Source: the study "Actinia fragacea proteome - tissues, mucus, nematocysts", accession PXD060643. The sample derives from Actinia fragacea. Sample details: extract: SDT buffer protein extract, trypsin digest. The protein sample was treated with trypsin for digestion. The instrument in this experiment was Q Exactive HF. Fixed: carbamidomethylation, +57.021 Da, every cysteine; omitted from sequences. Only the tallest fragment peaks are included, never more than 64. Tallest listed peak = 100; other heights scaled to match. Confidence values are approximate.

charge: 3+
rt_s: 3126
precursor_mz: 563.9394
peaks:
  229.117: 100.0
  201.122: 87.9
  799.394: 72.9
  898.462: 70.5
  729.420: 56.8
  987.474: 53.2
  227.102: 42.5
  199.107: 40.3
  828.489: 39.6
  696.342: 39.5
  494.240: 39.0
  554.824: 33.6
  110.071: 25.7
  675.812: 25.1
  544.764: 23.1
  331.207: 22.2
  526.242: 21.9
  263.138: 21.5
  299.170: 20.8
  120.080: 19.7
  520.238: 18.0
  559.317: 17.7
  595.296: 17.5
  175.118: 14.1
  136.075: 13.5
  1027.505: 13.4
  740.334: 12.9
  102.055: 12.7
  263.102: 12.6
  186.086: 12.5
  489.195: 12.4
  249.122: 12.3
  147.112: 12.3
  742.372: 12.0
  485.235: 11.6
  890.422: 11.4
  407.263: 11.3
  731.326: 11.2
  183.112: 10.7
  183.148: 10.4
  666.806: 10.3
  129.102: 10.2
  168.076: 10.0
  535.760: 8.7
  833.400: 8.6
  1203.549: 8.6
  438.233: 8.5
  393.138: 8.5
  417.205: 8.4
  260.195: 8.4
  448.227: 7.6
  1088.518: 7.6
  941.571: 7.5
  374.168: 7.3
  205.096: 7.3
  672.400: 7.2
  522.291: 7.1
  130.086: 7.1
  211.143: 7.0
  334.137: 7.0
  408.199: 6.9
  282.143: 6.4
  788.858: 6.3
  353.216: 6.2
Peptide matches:
1. IPEFDTPGHTFSWR (99%)
PTMs: none; Elemental formula: C79H108N20O22; Theoretical neutral mass: 1688.7947 Da; Precursor mass error: +1.0 ppm; Intensity explained: 34%; Cleavages seen: 12 of 13; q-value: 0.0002; Cleavage: one end was not made by the enzyme; Stretches of unproven order: S12-W13
Assignments: y8 = 987.474; y5 = 696.342; y8^2 = 494.240; immonium H = 110.071; y11^2 = 675.812; y9^2 = 544.764; y13^3 = 526.242; immonium F = 120.080; y4 = 595.296; y1 = 175.118; y12^2 = 740.334; immonium E = 102.055; int. PEFD = 489.195; y8-H2O^2 = 485.235; y7 = 890.422; y12-H2O^2 = 731.326; a2 = 183.148; y11-H2O^2 = 666.806; y9-H2O^2 = 535.760; y6 = 833.400; y10 = 1203.549; y6^2 = 417.205; y3 = 448.227; y9 = 1088.518; int. PEF = 374.168; b2 = 211.143; y6-H2O^2 = 408.199; y13^2 = 788.858